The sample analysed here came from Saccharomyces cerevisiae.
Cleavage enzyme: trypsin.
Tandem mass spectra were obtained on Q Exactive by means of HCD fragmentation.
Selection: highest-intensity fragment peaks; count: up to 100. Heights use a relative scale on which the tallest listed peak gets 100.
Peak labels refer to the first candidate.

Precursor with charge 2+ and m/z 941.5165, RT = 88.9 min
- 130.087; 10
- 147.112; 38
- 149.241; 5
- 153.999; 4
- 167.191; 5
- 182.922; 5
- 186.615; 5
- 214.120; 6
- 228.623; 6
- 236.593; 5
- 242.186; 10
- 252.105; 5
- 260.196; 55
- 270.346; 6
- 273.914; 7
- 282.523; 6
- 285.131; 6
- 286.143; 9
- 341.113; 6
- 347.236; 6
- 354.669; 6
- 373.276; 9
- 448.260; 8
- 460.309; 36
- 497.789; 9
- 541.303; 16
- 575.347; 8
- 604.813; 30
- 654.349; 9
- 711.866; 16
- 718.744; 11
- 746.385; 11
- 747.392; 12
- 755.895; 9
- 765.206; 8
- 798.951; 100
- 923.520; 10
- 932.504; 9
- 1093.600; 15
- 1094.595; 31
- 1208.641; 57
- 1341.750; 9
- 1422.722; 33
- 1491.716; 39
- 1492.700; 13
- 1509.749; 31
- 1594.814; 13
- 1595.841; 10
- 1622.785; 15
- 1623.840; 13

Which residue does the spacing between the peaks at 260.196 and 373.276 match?
The gap is 113.080, which matches leucine or isoleucine (L/I), residue mass 113.084.

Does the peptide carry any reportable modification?
None.

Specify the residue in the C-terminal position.
Lysine, i.e. K.

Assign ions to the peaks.
y1	147.112
y2	260.196
y3	373.276
y4	460.309
y5	575.347
y12	1341.750
y14^2+	798.951
b3	286.143
b5	541.303
b10	1093.600
b11	1208.641
b11^2+	604.813
b12^2+	654.349
b13	1422.722
b13^2+	711.866
b14	1509.749
y1-17	130.087
y2-18	242.186
b14-18	1491.716
b14-17	1492.700
b14-18^2+	746.385
parent-18^2+	932.504

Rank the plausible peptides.
LGDVRPLNIDDVDSIIK (prob. 0.99)

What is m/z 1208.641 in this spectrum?
m/z 1208.641 is labelled b11, which refers to the first 11 residues (LGDVRPLNIDD), charge 1+.